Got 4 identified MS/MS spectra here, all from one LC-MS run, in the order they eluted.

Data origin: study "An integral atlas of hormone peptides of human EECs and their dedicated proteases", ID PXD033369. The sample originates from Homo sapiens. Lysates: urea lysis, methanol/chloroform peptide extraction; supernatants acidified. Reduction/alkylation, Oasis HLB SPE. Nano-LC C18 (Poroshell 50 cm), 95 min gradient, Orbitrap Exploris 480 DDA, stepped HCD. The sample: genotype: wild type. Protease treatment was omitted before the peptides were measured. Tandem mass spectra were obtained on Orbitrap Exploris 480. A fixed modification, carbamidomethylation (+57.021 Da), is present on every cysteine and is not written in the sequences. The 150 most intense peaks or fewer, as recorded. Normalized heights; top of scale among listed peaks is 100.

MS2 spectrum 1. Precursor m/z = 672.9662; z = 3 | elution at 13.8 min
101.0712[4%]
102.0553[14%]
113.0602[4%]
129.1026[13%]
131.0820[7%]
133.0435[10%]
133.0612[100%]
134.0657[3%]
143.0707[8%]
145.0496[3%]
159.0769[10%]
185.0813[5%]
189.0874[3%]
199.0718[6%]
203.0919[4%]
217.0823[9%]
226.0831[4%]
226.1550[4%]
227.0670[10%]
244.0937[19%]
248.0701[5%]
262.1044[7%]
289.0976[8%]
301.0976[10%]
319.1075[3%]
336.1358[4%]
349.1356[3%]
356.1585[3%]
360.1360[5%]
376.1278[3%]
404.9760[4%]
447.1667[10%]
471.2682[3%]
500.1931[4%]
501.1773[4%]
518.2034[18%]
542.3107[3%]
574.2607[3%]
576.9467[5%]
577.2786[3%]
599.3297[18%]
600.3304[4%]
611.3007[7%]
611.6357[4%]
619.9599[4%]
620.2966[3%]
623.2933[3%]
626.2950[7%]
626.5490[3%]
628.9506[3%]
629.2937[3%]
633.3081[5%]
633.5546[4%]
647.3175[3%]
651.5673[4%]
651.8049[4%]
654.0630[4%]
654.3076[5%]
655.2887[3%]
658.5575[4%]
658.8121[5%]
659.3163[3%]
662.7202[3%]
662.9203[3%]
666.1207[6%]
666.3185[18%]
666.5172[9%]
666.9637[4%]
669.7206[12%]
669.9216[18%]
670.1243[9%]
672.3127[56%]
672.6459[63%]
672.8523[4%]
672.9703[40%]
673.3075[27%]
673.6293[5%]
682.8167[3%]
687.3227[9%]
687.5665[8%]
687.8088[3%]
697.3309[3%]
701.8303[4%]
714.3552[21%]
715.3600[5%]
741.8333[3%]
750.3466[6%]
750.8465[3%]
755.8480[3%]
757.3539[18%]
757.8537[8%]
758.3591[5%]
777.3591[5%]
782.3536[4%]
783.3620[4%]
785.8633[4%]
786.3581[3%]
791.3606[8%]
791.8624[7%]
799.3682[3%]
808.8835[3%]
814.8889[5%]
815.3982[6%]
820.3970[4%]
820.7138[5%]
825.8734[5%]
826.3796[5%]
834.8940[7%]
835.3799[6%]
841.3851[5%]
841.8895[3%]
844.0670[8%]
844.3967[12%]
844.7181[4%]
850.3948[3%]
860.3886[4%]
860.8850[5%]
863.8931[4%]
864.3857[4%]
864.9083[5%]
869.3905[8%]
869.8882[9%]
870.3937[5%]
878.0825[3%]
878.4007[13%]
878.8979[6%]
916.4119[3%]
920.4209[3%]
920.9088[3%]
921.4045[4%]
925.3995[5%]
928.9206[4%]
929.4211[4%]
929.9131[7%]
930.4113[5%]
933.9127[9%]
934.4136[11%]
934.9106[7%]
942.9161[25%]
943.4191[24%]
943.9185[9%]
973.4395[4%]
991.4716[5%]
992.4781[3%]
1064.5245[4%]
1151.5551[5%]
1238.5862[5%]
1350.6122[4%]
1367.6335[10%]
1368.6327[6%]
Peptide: ASCQAPKTFKSCSQSSEN [secure, 99%]
Molecular formula: C80H129N25O32S2 | Calculated monoisotopic mass: 2015.8677 Da | Precursor mass error: +4.5 ppm
Fragment annotation: 133.0612 y1+, 942.9161 b17++, 943.4191 b17++ isotope, 244.0937 y2-H2O+, 518.2034 b5+, 102.0553 immonium E, 878.4007 b16++, 934.4136 b17-H2O++ isotope, 447.1667 b4+, 133.0435 immonium C(cam), 301.0976 b3-H2O+, 159.0769 b2+, 943.9185 b17++ 2nd isotope, 933.9127 b17-H2O++, 869.8882 b16-H2O++ isotope, 217.0823 internal SE, 791.3606 b14++, 869.3905 b16-H2O++, 289.0976 internal CQ, 131.0820 a2+, 262.1044 y2+, 791.8624 b14++ isotope, 934.9106 b17-H2O++ 2nd isotope, 929.9131 y16++, 878.8979 b16++ isotope, 750.3466 y13++, 199.0718 internal SE-H2O, 870.3937 b16-H2O++ 2nd isotope, 930.4113 y16++ isotope, 360.1360 internal CQA, 826.3796 b15-H2O++ isotope, 825.8734 b15-H2O++, 841.3851 y15-NH3++, 991.4716 b9+, 248.0701 internal SC, 777.3591 y14-NH3++, 226.1550 internal PK, 500.1931 b5-H2O+, 666.9637 parent-H2O+++, 501.1773 b5-NH3+, 921.4045 y16-NH3++, 782.3536 b14-H2O++, 785.8633 y14++, 101.0712 immonium Q, 189.0874 internal SE-CO, 319.1075 b3+, 750.8465 y13++ isotope, 349.1356 y3+, 786.3581 y14++ isotope, 741.8333 y13-NH3++, 134.0657 y1+ isotope, 920.9088 y16-H2O++, 841.8895 y15-NH3++ isotope, 376.1278 internal SCQ, 992.4781 b9+ isotope

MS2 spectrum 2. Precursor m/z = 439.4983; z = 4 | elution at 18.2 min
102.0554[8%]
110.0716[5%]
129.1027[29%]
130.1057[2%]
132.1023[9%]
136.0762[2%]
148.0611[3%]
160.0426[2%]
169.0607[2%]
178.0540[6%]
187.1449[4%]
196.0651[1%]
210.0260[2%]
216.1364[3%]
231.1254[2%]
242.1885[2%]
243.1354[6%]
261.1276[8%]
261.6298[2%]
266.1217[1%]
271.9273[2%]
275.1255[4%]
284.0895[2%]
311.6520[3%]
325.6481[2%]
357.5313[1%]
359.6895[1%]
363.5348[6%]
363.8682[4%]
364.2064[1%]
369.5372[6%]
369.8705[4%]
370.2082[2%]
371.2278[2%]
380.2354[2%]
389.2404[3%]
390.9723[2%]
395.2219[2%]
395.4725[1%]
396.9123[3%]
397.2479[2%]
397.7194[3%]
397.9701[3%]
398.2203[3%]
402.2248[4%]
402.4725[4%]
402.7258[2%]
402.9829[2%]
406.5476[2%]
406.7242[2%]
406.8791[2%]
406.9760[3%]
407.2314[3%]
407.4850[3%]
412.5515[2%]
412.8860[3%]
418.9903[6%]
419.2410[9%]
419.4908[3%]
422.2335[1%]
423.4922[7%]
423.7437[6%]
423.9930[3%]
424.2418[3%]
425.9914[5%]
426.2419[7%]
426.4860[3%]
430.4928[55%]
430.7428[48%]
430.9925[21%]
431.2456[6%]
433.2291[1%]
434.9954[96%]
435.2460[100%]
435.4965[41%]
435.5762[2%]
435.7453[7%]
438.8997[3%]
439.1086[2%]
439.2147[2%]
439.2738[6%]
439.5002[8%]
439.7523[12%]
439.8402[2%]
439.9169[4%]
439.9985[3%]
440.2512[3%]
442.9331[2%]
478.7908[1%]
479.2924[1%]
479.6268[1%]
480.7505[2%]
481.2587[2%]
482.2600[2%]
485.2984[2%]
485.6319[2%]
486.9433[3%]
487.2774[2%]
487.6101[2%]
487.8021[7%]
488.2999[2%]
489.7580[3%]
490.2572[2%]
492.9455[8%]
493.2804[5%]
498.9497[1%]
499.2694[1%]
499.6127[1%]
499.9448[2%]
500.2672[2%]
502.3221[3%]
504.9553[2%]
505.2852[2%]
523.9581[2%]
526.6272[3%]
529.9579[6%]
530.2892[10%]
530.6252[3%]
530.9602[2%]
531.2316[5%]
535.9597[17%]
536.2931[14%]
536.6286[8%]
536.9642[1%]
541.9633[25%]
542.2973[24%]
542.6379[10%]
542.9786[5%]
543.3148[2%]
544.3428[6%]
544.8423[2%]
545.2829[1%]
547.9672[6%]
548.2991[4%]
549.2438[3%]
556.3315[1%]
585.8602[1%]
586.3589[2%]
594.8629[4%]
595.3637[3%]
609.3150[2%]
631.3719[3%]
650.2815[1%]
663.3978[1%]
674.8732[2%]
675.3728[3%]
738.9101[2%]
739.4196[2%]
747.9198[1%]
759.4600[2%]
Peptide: EGDKHTLSKKELKEL [secure, 99%]
Molecular formula: C76H131N21O26 | Calculated monoisotopic mass: 1753.9574 Da | Precursor mass error: +3.8 ppm
Fragment annotation: 435.2460 parent-NH3++++, 434.9954 parent-H2O++++, 435.4965 parent-NH3++++ isotope, 541.9633 b14+++, 542.2973 b14+++ isotope, 439.7523 parent++++ isotope, 132.1023 y1+, 102.0554 a1+, 439.5002 parent++++, 435.7453 parent-NH3++++ 2nd isotope, 487.8021 y8++, 243.1354 y2-H2O+, 544.3428 y9++, 110.0716 immonium H, 594.8629 y10++, 275.1255 b5-H2O++, 549.2438 b5-H2O+, 631.3719 y5+, 389.2404 y3+, 675.3728 b12-H2O++ isotope, 502.3221 y4+, 396.9123 y10+++, 216.1364 internal SK, 489.7580 b9-H2O++, 595.3637 y10++ isotope, 380.2354 y6++, 674.8732 b12-H2O++, 586.3589 y10-NH3++, 242.1885 internal LK, 371.2278 y3-H2O+, 759.4600 y6+, 485.2984 y12+++, 397.2479 y10+++ isotope, 488.2999 y8++ isotope, 490.2572 b9-H2O++ isotope, 544.8423 y9++ isotope, 325.6481 b6-H2O++, 284.0895 b3-H2O+, 485.6319 y12+++ isotope, 169.0607 b2-H2O+, 738.9101 b13-H2O++, 479.2924 y8-H2O++ isotope, 498.9497 b13+++, 747.9198 b13++, 585.8602 y10-H2O++, 478.7908 y8-H2O++, 663.3978 y11++

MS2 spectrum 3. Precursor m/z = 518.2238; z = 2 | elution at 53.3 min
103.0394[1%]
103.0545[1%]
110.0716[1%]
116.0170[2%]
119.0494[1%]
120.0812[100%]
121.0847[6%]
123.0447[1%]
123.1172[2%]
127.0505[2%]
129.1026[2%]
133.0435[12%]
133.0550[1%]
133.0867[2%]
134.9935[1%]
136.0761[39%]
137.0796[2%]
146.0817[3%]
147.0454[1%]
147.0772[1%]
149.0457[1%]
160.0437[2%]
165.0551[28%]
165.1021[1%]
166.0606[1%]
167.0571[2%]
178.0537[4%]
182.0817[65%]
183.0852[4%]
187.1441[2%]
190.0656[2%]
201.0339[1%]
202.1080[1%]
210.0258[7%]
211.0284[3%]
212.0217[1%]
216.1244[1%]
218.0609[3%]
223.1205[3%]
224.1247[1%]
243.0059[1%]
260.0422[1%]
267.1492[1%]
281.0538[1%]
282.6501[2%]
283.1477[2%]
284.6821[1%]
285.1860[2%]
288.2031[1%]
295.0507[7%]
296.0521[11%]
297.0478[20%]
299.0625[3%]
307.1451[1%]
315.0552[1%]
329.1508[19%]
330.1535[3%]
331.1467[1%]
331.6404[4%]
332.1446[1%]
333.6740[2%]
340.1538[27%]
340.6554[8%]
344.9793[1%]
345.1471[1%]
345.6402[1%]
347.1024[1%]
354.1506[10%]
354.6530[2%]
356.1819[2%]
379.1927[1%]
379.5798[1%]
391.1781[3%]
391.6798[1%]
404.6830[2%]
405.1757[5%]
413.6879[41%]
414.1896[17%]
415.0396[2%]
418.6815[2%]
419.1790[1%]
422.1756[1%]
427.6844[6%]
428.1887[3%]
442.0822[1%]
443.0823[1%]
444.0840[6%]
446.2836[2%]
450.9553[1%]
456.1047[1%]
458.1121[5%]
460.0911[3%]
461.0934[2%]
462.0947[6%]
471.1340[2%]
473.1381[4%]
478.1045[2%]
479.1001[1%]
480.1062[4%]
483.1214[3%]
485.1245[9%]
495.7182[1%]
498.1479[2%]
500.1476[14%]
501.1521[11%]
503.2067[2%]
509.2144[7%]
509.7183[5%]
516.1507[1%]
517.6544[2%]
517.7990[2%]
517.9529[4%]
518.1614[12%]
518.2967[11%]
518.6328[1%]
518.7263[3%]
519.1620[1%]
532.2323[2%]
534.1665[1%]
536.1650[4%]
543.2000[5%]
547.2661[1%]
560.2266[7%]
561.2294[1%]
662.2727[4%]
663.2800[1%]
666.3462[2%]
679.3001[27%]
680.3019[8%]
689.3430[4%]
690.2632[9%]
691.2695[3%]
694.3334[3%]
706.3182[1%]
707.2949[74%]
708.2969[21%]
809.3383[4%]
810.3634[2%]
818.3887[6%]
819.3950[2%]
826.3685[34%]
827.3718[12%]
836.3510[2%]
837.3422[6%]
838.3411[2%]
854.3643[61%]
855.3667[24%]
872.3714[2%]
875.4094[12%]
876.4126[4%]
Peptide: CGERGFFY [secure, 99%]
Molecular formula: C47H62N12O13S | Calculated monoisotopic mass: 1034.4280 Da | Precursor mass error: +4.9 ppm
Fragment annotation: 120.0812 immonium F, 707.2949 b6+, 182.0817 y1+, 854.3643 b7+, 136.0761 immonium Y, 826.3685 a7+, 679.3001 a6+, 855.3667 b7+ isotope, 708.2969 b6+ isotope, 329.1508 y2+, 827.3718 a7+ isotope, 875.4094 y7+, 133.0435 a1+, 354.1506 b6++, 690.2632 b6-NH3+, 680.3019 a6+ isotope, 509.2144 parent-H2O++, 560.2266 b5+, 818.3887 y6+, 837.3422 b7-NH3+, 121.0847 immonium F isotope, 427.6844 b7++, 509.7183 parent-H2O++ isotope, 543.2000 b5-NH3+, 876.4126 y7+ isotope, 689.3430 y5+, 183.0852 y1+ isotope, 330.1535 y2+ isotope, 691.2695 b6-NH3+ isotope, 428.1887 b7++ isotope, 218.0609 b2+, 819.3950 y6+ isotope, 503.2067 b4+, 354.6530 b6++ isotope, 137.0796 immonium Y isotope, 838.3411 b7-NH3+ isotope, 190.0656 a2+, 532.2323 a5+, 418.6815 b7-H2O++, 836.3510 b7-H2O+, 419.1790 b7-H2O++ isotope, 345.1471 b6-H2O++, 347.1024 b3+, 561.2294 b5+ isotope, 345.6402 b6-NH3++

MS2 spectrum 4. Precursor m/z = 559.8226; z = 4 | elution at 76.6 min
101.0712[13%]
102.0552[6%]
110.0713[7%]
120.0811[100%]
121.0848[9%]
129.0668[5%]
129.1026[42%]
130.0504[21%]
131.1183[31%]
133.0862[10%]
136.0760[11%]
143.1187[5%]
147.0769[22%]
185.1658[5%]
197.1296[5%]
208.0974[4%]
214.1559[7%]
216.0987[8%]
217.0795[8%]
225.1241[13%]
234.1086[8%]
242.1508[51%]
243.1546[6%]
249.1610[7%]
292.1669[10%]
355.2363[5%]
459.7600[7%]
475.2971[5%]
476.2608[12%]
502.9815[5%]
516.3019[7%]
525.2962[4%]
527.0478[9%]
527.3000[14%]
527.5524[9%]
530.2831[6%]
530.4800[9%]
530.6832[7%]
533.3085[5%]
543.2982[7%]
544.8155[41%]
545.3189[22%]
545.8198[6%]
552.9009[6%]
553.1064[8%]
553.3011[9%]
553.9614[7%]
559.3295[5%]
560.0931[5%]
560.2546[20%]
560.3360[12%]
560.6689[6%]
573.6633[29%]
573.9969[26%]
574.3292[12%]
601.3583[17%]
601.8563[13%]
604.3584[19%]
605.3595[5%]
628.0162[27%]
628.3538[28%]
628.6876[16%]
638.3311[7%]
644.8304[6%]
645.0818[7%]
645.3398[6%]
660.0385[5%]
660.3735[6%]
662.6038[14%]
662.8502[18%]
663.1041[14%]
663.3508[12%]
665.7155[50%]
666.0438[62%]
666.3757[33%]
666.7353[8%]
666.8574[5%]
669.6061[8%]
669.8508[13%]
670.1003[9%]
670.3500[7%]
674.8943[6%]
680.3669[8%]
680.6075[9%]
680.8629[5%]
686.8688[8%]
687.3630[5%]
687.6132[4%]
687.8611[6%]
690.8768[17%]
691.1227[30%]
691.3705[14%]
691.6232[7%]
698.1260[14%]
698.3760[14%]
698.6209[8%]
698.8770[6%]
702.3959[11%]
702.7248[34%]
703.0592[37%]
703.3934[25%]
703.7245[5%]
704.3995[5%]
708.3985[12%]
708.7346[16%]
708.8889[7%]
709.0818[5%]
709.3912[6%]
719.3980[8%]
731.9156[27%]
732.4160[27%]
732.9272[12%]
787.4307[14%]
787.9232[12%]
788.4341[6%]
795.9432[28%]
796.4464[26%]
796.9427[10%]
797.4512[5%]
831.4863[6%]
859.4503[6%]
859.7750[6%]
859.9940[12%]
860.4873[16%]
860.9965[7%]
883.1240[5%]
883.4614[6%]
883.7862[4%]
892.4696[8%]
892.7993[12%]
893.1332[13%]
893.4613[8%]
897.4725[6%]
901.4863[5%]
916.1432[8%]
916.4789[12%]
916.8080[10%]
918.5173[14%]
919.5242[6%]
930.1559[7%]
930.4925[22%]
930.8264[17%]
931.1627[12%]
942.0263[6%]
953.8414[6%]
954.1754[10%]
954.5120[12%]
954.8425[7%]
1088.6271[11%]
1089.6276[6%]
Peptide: LQIYKQGGFLGLSNIKFRPG [secure, 99%]
Molecular formula: C105H166N28O26 | Calculated monoisotopic mass: 2235.2528 Da | Precursor mass error: +3.8 ppm
Fragment annotation: 120.0811 immonium F, 666.0438 y18+++ isotope, 242.1508 b2+, 665.7155 y18+++, 544.8155 y10++, 666.3757 y18+++ 2nd isotope, 573.6633 y16+++, 628.3538 y17+++ isotope, 795.9432 y15++, 731.9156 y14++, 628.0162 y17+++, 732.4160 y14++ isotope, 573.9969 y16+++ isotope, 796.4464 y15++ isotope, 545.3189 y10++ isotope, 604.3584 y5+, 601.3583 y11++, 628.6876 y17+++ 2nd isotope, 708.7346 y19+++ isotope, 787.4307 y15-NH3++, 918.5173 y8+, 225.1241 b2-NH3+, 101.0712 immonium Q, 601.8563 y11++ isotope, 574.3292 y16+++ 2nd isotope, 708.3985 y19+++, 859.9940 y16++, 476.2608 y4+, 1088.6271 y10+, 136.0760 immonium Y, 292.1669 internal YK, 796.9427 y15++ 2nd isotope, 121.0848 immonium F isotope, 214.1559 a2+, 459.7600 y8++, 516.3019 y9++, 1089.6276 y10+ isotope, 674.8943 y12++, 831.4863 b7+, 919.5242 y8+ isotope, 545.8198 y10++ 2nd isotope, 243.1546 b2+ isotope, 901.4863 y8-NH3+, 605.3595 y5+ isotope, 355.2363 b3+, 797.4512 y15++ 3rd isotope, 533.3085 internal QIYK